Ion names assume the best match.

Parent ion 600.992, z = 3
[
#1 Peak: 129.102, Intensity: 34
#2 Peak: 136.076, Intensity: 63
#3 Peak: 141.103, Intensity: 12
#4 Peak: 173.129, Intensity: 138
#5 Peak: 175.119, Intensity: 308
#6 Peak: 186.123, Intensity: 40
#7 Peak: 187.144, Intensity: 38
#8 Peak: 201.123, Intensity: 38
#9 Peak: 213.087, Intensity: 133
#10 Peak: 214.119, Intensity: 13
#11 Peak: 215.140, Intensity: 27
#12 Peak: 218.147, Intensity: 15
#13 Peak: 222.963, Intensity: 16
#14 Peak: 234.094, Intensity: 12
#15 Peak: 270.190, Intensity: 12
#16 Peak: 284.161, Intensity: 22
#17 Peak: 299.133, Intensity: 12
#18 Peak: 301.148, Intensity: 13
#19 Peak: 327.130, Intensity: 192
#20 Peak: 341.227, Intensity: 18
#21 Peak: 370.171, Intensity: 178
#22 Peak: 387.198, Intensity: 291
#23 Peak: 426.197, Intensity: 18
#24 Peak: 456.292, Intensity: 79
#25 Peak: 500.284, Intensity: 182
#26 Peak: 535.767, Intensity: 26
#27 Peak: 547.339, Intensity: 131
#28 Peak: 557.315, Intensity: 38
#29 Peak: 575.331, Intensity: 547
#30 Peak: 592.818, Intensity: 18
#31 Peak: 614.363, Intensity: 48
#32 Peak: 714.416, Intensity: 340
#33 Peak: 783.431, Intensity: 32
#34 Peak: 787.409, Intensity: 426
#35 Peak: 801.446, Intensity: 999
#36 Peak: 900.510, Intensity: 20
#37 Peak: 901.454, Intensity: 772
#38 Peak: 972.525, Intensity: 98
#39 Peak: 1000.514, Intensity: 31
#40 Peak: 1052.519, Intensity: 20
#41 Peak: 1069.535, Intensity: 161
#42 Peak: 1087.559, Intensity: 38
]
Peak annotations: 175.119 y1 | 387.198 y3 | 500.284 y4 | 714.416 y6 | 801.446 y7 | 900.510 y8 | 270.190 b2 | 341.227 b3 | 575.331 b5 | 787.409 b7 | 901.454 b8 | 1000.514 b9 | 1087.559 b10 | 370.171 y3-NH3 | 783.431 y7-H2O | 557.315 b5-H2O | 1069.535 b10-H2O | 535.767 b10-NH3^2 | 547.339 a5 | 972.525 a9 | 173.129 internal SI-CO | 186.123 internal NV-CO | 187.144 internal IT-CO | 201.123 internal SI | 213.087 internal PD | 214.119 internal NV | 215.140 internal IT | 301.148 internal NVS | 327.130 internal PDN | 426.197 internal PDNV
Sequences that fit:
1) RLASFPDNVSITLPDR | confident
Mods: none; Molecular formula: C79H129N23O25; Monoisotopic mass: 1799.9530 Da; Explained intensity: 94%; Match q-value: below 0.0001; Protein match: Uncharacterized protein (NVIE_026520, A0A060HP90); Residues: 175-190; Species: Nitrososphaera viennensis; Measured neutral mass: 1799.954 Da; Order not shown by the fragments: R1-L2, S4-F5, P6-D7, I11-T12, P14-D15

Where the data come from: Sample species: Nitrososphaera viennensis EN76. Recorded for this sample: strain: EN76; material: cells; treatment: copper limitation (TETA chelator); time: 13 days; extract: TRIzol protein extract. For digestion, trypsin was used. MS instrument: Q Exactive Plus. Fragment m/z values are singly charged equivalents where a charge could be assigned, and as recorded otherwise.